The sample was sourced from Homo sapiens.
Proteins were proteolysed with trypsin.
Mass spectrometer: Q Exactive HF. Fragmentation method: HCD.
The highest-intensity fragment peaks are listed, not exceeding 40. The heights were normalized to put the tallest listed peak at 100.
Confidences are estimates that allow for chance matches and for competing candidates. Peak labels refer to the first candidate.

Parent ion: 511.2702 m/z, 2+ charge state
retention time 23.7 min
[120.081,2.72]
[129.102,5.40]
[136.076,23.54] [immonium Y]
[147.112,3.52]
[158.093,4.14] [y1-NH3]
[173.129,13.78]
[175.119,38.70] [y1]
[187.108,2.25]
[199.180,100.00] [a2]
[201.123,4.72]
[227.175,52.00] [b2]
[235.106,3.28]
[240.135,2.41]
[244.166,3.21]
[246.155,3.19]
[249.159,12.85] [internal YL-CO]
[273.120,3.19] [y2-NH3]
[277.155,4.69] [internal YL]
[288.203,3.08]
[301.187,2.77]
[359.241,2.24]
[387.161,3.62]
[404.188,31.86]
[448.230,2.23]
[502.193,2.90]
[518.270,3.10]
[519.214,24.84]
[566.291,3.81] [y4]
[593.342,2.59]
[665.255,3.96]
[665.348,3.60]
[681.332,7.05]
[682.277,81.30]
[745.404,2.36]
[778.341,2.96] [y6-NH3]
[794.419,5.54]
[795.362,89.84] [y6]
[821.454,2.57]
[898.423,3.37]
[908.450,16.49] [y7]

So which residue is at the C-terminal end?
Arginine (R).

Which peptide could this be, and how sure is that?
LLNDYLN[+0.9840]R 0.99

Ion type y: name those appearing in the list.
y1, y4, y6 and y7.

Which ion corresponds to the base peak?
It is a2 at m/z 199.180: the first 2 residues (LL), charge 1+, minus CO.

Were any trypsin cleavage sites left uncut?
No missed sites.

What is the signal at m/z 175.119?
The m/z 175.119 peak is y1, meaning the last residue (R), charge 1+.